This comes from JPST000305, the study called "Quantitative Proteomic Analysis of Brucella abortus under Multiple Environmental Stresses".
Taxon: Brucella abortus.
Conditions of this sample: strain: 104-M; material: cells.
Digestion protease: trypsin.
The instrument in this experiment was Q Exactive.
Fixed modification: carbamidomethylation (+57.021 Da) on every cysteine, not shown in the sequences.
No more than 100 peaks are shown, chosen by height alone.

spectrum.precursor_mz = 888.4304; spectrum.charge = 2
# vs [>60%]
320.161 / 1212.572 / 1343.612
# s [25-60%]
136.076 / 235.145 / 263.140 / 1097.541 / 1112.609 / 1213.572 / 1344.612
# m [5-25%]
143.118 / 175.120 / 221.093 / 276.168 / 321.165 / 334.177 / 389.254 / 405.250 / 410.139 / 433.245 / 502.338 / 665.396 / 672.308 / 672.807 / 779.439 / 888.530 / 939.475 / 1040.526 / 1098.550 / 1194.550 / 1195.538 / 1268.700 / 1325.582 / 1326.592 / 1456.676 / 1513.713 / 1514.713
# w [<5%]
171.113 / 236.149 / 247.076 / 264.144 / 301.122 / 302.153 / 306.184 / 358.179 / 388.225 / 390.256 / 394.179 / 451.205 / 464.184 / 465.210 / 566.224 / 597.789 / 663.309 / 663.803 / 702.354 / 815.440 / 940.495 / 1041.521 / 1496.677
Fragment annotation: y1 175.120; y2 276.168; y3 389.254; y4 502.338; y5 665.396; y6 779.439; y7 939.475; y8 1040.526; y9 1097.541; y10 1212.572; y11 1343.612; y11 2+ 672.308; y13 1513.713; b2 263.140; b3 320.161; b4 433.245; y10-H2O 1194.550; y10-NH3 1195.538; y10-H2O 2+ 597.789; y11-NH3 1326.592; y11-H2O 2+ 663.309; y13-NH3 1496.677; b3-H2O 302.153; a2 235.145; a4 405.250; GI-CO internal 143.118; GI internal 171.113; YG internal 221.093; MN[Deamidated] internal 247.076; YGI internal 334.177; immonium Y 136.076; a2 iso1 236.149; b2 iso1 264.144; b3 iso1 321.165; y3 iso1 390.256; y11 2+ iso1 672.807; y8 iso1 1041.521; y9 iso1 1098.550; y10 iso1 1213.572; y11 iso1 1344.612; y13 iso1 1514.713
Ranked matches: {"VYGIMN[Deamidated]GTCNYILTR": "99%"}
Modifications: deamidation on N6
Calculated monoisotopic mass: 1774.8382 Da
Mass error: +4.5 ppm
Share of listed intensity explained: 87%
Bond coverage: 13 of 14
Organism: Brucella abortus
Precursor neutral mass: 1774.846 Da